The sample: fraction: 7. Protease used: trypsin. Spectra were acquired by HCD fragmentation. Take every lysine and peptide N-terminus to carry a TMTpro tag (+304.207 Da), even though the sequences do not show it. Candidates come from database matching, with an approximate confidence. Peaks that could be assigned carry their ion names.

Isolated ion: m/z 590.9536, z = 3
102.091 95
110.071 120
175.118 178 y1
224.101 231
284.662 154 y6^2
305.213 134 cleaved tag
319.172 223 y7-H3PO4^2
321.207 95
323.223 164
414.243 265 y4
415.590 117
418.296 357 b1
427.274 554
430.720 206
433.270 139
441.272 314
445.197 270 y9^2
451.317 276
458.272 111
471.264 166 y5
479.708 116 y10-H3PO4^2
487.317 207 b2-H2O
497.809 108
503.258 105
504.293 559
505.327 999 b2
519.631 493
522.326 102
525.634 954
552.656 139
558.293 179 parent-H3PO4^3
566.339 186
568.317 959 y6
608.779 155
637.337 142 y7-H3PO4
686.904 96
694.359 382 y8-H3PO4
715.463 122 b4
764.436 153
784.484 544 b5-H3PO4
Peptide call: LSPLS[+79.9663]PGS[+79.9663]PGPAAR
Confidence: high
PTMs: phosphorylation on S5 and phosphorylation on S8
Error: -2.8 ppm
Bond coverage: 8 of 13
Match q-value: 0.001